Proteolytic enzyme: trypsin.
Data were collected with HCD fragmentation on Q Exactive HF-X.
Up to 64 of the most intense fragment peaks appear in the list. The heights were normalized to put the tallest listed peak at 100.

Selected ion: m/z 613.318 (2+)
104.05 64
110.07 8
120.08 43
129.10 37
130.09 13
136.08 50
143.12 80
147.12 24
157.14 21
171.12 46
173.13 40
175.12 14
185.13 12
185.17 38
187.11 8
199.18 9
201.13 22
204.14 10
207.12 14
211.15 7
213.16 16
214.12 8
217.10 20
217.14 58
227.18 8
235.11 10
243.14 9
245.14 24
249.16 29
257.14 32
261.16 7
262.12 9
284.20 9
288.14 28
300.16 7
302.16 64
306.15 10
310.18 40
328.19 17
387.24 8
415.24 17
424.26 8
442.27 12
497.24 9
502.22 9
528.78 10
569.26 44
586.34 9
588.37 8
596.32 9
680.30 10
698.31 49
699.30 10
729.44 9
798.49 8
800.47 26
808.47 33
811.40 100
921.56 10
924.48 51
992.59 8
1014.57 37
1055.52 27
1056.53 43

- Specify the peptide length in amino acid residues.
  Peptide length = 11 residues.

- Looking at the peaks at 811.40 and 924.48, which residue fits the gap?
  Taking the difference yields 113.08, in agreement with leucine or isoleucine (L/I), residue mass 113.08.

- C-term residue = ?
  It is lysine (K).

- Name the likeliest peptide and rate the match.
  * GIMILEGSDYK 0.99

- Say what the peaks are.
  104.05 [immonium M], 129.10 [y1-H2O], 130.09 [y1-NH3], 136.08 [immonium Y], 143.12 [a2], 147.12 [y1], 171.12 [b2], 199.18 [IL-CO internal], 217.14 [IM-CO internal], 227.18 [IL internal], 243.14 [LE internal], 245.14 [IM internal], 300.16 [LEG internal], 302.16 [b3], 310.18 [y2], 415.24 [b4], 569.26 [y5], 680.30 [y6-H2O], 698.31 [y6], 811.40 [y7], 924.48 [y8], 1055.52 [y9]

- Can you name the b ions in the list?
  b2, b3 and b4.

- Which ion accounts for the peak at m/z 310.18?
  The peak at m/z 310.18 comes from y2, that is, the last 2 residues (YK), charge 1+.

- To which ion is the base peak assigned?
  m/z 811.40 = y7; the last 7 residues (LEGSDYK), charge 1+.